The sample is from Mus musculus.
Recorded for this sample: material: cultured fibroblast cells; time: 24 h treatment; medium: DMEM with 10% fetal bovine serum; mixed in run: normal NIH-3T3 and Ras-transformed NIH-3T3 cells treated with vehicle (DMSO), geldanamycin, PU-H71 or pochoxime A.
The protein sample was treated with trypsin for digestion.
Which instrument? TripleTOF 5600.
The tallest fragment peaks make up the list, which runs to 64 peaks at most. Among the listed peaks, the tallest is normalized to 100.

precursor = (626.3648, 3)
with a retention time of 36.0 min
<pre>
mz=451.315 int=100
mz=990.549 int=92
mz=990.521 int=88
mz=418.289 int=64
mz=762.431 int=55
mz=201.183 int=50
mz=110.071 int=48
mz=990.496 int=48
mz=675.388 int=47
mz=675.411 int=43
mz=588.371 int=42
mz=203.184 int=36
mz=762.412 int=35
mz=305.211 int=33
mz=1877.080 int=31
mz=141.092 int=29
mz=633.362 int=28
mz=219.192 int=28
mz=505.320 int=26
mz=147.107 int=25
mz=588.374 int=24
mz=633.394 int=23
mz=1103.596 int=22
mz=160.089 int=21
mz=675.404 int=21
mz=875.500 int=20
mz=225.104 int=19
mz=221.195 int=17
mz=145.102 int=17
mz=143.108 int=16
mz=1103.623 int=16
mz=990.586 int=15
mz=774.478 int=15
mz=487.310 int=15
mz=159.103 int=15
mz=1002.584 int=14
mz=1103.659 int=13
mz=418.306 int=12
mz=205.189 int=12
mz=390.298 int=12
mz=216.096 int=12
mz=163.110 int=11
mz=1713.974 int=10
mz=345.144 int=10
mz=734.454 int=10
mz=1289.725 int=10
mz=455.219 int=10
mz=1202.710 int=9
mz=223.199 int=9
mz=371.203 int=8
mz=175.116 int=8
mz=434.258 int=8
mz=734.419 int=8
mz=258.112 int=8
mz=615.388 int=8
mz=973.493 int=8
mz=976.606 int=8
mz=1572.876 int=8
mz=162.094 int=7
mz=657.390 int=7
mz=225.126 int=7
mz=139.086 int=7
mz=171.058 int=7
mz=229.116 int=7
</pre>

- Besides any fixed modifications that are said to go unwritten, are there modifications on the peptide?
  Yes, namely an iTRAQ 8-plex tag on the N-terminus and an iTRAQ 8-plex tag on K11.

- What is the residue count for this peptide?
  11 residues long.

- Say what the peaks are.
  m/z 451.315: y1+
m/z 990.549: b6+
m/z 418.289: b1+
m/z 762.431: b4+
m/z 110.071: Imm-H
m/z 675.411: y3+
m/z 305.211: tag ion
m/z 505.320: b2+
m/z 588.374: y2+
m/z 633.394: b3+
m/z 875.500: b5+
m/z 1103.623: b7+
m/z 774.478: y4+
m/z 487.310: b2-H2O+
m/z 1002.584: y6+
m/z 390.298: a1+
m/z 216.096: int SQ
m/z 1289.725: b9+
m/z 1202.710: b8+
m/z 615.388: b3-H2O+
m/z 657.390: y3-H2O+
m/z 229.116: int LD

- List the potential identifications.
  [+304.2054]-LSQELDLVSHK[+304.2054] - 99%

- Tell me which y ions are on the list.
  y1, y2, y3, y4 and y6.

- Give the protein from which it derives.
  Nucleobindin-2 (Nucb2, P81117), residues 88 to 98.